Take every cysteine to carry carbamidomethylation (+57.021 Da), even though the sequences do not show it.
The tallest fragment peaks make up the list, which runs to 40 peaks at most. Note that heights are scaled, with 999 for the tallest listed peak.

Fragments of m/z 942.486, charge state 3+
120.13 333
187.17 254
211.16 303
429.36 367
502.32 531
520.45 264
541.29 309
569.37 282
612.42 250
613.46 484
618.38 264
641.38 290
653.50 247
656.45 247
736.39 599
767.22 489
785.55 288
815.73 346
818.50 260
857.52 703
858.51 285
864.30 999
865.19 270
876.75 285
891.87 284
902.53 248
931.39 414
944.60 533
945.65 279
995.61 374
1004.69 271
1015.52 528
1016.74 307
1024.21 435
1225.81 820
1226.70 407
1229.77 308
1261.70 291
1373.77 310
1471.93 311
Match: ADDAPVAPFQSPPPPLPLASPQASGLER
Assignment confidence: fairly high, 90%
Modified residues: none; Share of listed intensity explained: 51%; Cleavages seen: 10 of 27; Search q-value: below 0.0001; Organism: Toxoplasma gondii; Measured neutral mass: 2824.436 Da
Ions assigned: 857.52 [y8+], 429.36 [y8++], 944.60 [y9+], 1015.52 [y10+], 1225.81 [y12+], 613.46 [y12++], 767.22 [y15++], 815.73 [y16++], 864.30 [y17++], 187.17 [b2+], 569.37 [b6+], 1261.70 [b26++], 612.42 [a7+], 120.13 [Imm-F], 858.51 [y8+ 13C], 945.65 [y9+ 13C], 1226.70 [y12+ 13C]

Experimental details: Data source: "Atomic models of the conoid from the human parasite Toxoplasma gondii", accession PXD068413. The sample was prepared from Toxoplasma gondii. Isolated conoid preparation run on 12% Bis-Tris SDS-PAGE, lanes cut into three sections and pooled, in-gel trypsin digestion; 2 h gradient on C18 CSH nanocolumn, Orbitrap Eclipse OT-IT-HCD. Protein cleavage by trypsin. Instrument | Orbitrap Eclipse. Fragment m/z values are accurate only to about 0.5.